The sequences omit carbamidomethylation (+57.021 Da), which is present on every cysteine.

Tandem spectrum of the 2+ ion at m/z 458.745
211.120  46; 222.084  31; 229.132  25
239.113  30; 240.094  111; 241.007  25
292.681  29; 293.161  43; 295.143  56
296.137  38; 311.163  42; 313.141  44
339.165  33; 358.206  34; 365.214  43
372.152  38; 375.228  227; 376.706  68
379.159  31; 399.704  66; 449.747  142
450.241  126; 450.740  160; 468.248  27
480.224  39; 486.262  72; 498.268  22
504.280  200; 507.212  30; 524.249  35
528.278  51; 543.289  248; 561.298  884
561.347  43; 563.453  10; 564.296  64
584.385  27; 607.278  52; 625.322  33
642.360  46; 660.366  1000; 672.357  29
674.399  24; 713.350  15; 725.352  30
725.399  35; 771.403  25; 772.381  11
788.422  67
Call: QQVGETVR
Est. probability: 99%
Chemical formula: C37H65N13O14
Bond coverage: 5 of 7
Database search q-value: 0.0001
Source protein: Phospho-N-acetylmuramoyl-pentapeptide-transferase (mraY, A5FIY0)
Location: 53-60
Taxon: Flavobacterium johnsoniae
Residues the ladder does not order: T6-R8
Fragment annotation: 229.132 (a2) | 239.113 (b2-H2O) | 240.094 (b2-NH3) | 339.165 (b3-NH3) | 358.206 (y3-NH3) | 375.228 (y3) | 449.747 (precursor-H2O²⁺) | 486.262 (y4-H2O) | 504.280 (y4) | 524.249 (b5-H2O) | 543.289 (y5-H2O) | 561.298 (y5) | 642.360 (y6-H2O) | 660.366 (y6) | 725.352 (b7-NH3) | 771.403 (y7-NH3) | 788.422 (y7)

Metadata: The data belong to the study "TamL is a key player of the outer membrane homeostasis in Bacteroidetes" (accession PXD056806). The sample under study is from Flavobacterium johnsoniae. Sample conditions: medium: CYE medium. For digestion, trypsin was used. Instrument of acquisition: timsTOF Pro.